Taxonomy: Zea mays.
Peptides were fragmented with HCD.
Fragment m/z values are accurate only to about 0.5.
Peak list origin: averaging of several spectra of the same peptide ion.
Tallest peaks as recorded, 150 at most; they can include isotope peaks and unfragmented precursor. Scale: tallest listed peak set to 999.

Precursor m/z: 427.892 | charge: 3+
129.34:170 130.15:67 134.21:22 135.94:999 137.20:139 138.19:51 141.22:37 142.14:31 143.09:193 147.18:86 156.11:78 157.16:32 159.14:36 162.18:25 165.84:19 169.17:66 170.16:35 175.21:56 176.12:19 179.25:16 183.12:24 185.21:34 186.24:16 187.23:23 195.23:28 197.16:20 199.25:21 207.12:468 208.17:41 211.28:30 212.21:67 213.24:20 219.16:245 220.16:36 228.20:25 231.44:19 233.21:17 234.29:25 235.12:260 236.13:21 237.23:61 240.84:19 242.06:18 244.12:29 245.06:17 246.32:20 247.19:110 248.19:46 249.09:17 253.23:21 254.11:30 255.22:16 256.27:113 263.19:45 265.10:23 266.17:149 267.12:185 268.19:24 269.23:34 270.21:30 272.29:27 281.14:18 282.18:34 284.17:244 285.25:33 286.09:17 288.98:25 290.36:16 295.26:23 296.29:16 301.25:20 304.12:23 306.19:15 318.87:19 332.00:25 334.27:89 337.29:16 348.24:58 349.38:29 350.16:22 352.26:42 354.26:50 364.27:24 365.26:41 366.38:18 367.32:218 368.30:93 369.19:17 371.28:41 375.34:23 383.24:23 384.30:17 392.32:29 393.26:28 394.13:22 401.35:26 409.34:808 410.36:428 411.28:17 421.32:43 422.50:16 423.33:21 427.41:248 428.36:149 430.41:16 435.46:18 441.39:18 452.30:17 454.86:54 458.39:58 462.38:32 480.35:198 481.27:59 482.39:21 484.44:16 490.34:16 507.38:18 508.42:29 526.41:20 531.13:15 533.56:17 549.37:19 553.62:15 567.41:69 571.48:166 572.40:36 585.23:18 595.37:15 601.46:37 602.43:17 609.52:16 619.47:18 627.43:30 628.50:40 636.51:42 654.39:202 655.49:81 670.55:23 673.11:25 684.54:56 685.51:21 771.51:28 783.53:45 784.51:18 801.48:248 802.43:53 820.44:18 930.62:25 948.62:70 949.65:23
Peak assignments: y1 +K at 147.18; y2 +H at 284.17; y3 +V at 383.24; y4 +P at 480.35; y5 +S at 567.41; y6 +S at 654.39; y6+++ at 219.16; y7 +F at 801.48; y8 +F at 948.62; b2 +AY at 235.12; b3 +V at 334.27; y2-H2O at 266.17; y2-NH3 at 267.12; a2 at 207.12; immonium Y at 135.94; y6 isotope at 655.49; y8 isotope at 949.65
Ranking:
  AYVFFSSPVHK: 99%
Modified residues: none; Formula: C63H88N14O15; Monoisotopic mass: 1280.6554 Da; Intensity explained: 37%